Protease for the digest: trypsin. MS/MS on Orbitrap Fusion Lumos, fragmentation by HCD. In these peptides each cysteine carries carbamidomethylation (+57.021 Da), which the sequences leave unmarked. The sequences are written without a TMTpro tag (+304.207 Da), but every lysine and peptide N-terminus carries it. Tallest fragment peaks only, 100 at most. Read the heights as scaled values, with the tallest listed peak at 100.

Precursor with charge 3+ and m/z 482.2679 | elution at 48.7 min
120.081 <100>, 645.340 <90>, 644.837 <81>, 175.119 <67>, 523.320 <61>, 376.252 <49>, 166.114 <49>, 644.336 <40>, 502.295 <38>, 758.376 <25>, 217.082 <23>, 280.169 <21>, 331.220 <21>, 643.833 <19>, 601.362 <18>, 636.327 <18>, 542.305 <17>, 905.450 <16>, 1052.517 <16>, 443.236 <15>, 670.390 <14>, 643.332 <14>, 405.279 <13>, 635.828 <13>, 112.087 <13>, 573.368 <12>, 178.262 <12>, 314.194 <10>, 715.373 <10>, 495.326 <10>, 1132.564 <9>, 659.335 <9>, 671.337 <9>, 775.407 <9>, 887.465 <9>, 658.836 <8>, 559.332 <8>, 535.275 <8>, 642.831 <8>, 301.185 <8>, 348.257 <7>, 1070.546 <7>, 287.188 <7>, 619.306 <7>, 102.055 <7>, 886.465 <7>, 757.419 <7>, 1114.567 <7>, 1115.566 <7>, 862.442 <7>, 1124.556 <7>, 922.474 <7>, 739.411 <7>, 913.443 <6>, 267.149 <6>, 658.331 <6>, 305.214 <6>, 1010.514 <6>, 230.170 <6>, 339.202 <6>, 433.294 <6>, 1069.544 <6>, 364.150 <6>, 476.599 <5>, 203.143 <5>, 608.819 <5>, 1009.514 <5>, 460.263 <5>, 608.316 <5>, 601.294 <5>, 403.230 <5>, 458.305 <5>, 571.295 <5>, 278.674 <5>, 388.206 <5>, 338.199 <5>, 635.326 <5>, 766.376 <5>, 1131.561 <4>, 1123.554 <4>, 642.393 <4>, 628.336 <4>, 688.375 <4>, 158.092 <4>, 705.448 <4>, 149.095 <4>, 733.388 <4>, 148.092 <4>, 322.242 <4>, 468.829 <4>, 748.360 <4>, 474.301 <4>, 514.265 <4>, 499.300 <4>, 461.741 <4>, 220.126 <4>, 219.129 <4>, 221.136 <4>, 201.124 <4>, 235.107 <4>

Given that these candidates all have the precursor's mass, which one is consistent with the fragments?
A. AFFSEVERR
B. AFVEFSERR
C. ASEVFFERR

A, peptide AFFSEVERR.

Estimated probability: 99%
Marked peaks:
m/z 102.055: imm E
m/z 112.087: imm R-NH3
m/z 120.081: imm F
m/z 158.092: y1-NH3
m/z 166.114: y2++
m/z 175.119: y1
m/z 217.082: internal SE
m/z 235.107: internal FS
m/z 280.169: y4++
m/z 305.214: cleaved tag
m/z 314.194: y2-NH3
m/z 331.220: y2
m/z 348.257: a1
m/z 364.150: internal FSE
m/z 376.252: b1
m/z 388.206: y6++
m/z 443.236: y3-NH3
m/z 460.263: y3
m/z 461.741: y7++
m/z 495.326: a2
m/z 514.265: internal EVER
m/z 523.320: b2
m/z 535.275: y8++
m/z 542.305: y4-NH3
m/z 559.332: y4
m/z 642.393: a3
m/z 670.390: b3
m/z 688.375: y5
m/z 739.411: b4-H2O
m/z 757.419: b4
m/z 758.376: y6-NH3
m/z 775.407: y6
m/z 886.465: b5
m/z 905.450: y7-NH3
m/z 922.474: y7
m/z 1052.517: y8-NH3
m/z 1069.544: y8
m/z 1070.546: y8 iso1
m/z 1114.567: b7
m/z 1115.566: b7 iso1